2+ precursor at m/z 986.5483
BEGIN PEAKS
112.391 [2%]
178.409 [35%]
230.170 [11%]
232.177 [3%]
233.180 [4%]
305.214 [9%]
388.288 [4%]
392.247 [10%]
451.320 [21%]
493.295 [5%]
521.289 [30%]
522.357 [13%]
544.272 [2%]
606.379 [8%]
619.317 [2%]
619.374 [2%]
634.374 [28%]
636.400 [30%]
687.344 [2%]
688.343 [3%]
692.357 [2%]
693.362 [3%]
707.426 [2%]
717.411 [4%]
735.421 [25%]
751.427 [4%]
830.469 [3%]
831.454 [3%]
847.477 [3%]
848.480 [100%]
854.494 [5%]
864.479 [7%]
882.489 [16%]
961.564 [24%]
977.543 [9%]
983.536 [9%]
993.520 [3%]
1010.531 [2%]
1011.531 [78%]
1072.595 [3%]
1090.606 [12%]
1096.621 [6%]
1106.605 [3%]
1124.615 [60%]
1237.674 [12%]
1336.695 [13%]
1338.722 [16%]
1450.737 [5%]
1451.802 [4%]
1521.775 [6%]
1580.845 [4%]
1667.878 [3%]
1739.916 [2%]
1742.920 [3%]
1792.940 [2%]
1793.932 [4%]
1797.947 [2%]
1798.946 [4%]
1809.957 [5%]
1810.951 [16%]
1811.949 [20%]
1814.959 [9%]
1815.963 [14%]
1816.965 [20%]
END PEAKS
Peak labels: 451.320 (y1 +K[+304.2071]) | 522.357 (y2 +A) | 636.400 (y3 +N) | 751.427 (y4 +D) | 848.480 (y5 +P) | 961.564 (y6 +L) | 1090.606 (y7 +E) | 1237.674 (y8 +F) | 1338.722 (y9 +T) | 1451.802 (y10 +I) | 1580.845 (y11 +E) | 392.247 (b1 +[+304.2071]-S) | 521.289 (b2 +E) | 634.374 (b3 +I) | 735.421 (b4 +T) | 882.489 (b5 +F) | 1011.531 (b6 +E) | 1124.615 (b7 +L) | 1336.695 (b9 +PD) | 1450.737 (b10 +N) | 1521.775 (b11 +A) | 619.374 (y3-NH3) | 830.469 (y5-H2O) | 831.454 (y5-NH3) | 1072.595 (y7-H2O) | 717.411 (b4-H2O) | 864.479 (b5-H2O) | 993.520 (b6-H2O) | 1106.605 (b7-H2O) | 493.295 (a2) | 606.379 (a3) | 707.426 (a4) | 854.494 (a5) | 983.536 (a6) | 1096.621 (a7) | 977.543 (p-H2O++) | 305.214 (tag ion)
Best hit: [+304.2071]-SEITFELPDNAK[+304.2071]
Assignment confidence: confident, 99%
Theoretical neutral mass: 1971.0810 Da; Cleavages seen: 11 of 11; Order not shown by the fragments: none

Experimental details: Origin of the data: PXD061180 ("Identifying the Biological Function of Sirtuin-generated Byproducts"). The sample analysed here came from Homo sapiens. The sample: strain: HCT116; material: cell lysate; extract: soluble fraction after 48-58 °C heat gradient; multiplexed treatments: water control, O-acetyl-ADP-ribose, ADP-ribose, nicotinamide, NAD, AMP (1 mM each). The proteins were cleaved with trypsin. Fragmentation by HCD; spectra measured on Orbitrap Fusion Lumos.